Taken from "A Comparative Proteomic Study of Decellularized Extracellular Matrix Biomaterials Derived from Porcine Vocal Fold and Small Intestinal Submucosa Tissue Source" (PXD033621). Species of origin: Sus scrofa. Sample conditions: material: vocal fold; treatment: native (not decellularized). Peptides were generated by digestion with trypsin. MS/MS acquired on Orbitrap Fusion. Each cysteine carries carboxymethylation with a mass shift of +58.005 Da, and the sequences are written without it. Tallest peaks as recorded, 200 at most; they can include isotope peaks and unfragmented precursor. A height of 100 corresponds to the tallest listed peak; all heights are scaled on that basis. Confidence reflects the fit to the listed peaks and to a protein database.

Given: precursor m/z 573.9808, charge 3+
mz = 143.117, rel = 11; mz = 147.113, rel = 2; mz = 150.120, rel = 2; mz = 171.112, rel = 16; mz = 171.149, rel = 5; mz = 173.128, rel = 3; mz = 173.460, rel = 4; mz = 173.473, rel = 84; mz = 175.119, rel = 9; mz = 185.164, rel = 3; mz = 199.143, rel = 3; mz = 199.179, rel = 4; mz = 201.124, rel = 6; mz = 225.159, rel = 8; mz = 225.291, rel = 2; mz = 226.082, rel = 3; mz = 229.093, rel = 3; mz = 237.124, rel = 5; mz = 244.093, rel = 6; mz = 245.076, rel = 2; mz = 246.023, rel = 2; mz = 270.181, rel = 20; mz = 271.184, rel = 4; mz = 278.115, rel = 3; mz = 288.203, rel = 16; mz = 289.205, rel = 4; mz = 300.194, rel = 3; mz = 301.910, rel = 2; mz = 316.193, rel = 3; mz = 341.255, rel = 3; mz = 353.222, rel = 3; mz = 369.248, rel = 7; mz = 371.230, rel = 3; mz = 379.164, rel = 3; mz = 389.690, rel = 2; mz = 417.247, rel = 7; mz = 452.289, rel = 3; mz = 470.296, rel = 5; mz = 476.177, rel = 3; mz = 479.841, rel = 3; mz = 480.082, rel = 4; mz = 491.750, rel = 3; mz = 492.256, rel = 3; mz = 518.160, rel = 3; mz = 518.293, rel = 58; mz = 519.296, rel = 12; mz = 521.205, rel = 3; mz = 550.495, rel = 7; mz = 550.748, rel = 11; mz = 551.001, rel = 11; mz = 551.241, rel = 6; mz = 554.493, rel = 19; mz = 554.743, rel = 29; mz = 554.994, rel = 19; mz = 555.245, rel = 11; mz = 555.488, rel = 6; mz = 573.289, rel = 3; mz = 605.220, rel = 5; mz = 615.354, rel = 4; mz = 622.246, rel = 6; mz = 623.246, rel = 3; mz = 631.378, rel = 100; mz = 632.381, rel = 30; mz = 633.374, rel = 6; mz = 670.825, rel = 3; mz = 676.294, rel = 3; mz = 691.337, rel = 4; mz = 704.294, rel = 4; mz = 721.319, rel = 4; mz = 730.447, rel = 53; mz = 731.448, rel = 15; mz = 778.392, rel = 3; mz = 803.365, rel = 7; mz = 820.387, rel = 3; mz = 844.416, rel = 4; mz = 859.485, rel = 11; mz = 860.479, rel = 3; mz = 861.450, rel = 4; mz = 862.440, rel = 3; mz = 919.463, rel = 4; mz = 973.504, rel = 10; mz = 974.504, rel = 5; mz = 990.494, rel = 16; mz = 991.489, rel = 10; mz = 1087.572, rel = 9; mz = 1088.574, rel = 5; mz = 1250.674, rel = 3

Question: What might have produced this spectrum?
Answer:
- VAVVTYNNEVITEIR 0.99

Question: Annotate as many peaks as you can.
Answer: 143.12: a2 | 171.11: b2 | 171.15: internal VV-CO | 173.13: internal VT-CO | 175.12: y1 | 199.14: internal VV | 201.12: internal VT | 226.08: internal NE-H2O | 229.09: internal NN | 244.09: internal NE | 270.18: b3 | 271.18: b3 13C | 278.12: internal YN | 288.20: y2 | 289.21: y2 13C | 300.19: internal VVT | 316.19: y5²⁺ | 341.26: a4 | 369.25: b4 | 371.23: internal AVVT | 417.25: y3 | 452.29: b5-H2O | 470.30: b5 | 518.29: y4 | 519.30: y4 13C | 615.35: b6-H2O | 631.38: y5 | 632.38: y5 13C | 730.45: y6 | 731.45: y6 13C | 844.42: b8-NH3 | 859.49: y7 | 861.45: b8 | 990.49: b9 | 991.49: b9 13C | 1087.57: y9 | 1088.57: y9 13C

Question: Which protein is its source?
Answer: Collagen alpha-3(VI) chain (COL6A3, A0A8D0XST9), residues 2444 to 2458; the same sequence is also encoded elsewhere (other genes: 49).

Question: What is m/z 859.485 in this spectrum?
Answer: The ion y7 accounts for m/z 859.485: the last 7 residues (EVITEIR), charge 1+.